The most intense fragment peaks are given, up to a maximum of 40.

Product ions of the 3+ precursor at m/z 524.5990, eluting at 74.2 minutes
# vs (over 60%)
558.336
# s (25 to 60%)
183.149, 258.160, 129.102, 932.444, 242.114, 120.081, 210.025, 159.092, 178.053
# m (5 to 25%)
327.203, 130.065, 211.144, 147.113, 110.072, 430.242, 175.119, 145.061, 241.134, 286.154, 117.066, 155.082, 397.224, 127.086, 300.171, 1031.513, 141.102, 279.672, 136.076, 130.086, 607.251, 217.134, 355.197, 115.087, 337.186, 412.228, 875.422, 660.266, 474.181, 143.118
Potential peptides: {"SGPLWVGSDDPRASK": 0.99}
Modifications: none | Formula: C68H106N20O23 | Precursor mass error: +0.8 ppm | Intensity explained: 49% | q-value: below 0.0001 | Precursor neutral mass: 1570.775 Da | Residues whose order the peaks leave open: S1-G2, S8-D9, P11-S14
Labelled peaks: {"a2": 117.066, "y1-H2O": 129.102, "y1-NH3": 130.086, "b2": 145.061, "y1": 147.113, "imm W": 159.092, "b3": 242.114, "y5^2": 279.672, "a4": 327.203, "y6^2": 337.186, "b4": 355.197, "internal PLW": 397.224, "internal PRAS": 412.228, "y5": 558.336, "y8": 875.422, "y9": 932.444, "y10": 1031.513}

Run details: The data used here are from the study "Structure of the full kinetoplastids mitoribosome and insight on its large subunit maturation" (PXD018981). The study covers Leishmania tarentolae and Trypanosoma cruzi cruzi. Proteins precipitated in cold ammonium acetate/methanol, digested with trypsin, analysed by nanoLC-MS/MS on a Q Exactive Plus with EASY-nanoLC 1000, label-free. Proteins were proteolysed with trypsin. MS2 fragmentation method: HCD.